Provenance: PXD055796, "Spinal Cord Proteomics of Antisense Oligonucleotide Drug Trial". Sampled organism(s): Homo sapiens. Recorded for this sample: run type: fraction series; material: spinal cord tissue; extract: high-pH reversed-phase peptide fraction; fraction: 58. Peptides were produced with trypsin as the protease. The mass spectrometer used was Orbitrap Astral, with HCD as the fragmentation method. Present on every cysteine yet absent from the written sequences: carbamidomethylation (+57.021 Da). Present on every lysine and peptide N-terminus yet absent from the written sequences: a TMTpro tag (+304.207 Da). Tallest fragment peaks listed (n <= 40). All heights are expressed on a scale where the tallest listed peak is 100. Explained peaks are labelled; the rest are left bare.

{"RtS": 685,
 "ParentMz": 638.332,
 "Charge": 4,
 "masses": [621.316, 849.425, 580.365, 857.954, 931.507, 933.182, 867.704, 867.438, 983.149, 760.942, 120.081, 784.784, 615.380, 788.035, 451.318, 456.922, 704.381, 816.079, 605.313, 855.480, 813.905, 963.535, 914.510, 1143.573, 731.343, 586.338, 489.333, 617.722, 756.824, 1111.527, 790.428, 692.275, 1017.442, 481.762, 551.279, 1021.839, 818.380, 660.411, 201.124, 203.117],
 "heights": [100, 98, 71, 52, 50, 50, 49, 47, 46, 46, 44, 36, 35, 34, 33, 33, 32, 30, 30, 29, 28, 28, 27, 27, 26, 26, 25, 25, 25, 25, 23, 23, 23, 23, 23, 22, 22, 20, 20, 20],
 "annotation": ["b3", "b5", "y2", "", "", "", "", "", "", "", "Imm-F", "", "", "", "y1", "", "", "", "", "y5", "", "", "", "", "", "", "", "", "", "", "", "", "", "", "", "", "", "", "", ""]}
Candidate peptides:
1. SNDIDLEGFDSVVSSTEK	90%
Modifications: only the fixed ones; Formula: C97[13C]14H178N22[15N]4O41; Calculated monoisotopic mass: 2549.2994 Da; Bond coverage: 5 of 17; From protein: SH3 domain-containing kinase-binding protein 1 (SH3KBP1, Q96B97); Observed mass: 2549.299 Da; Residues whose order the peaks leave open: S1-D3, I4-D5, L6-V13, S14-T16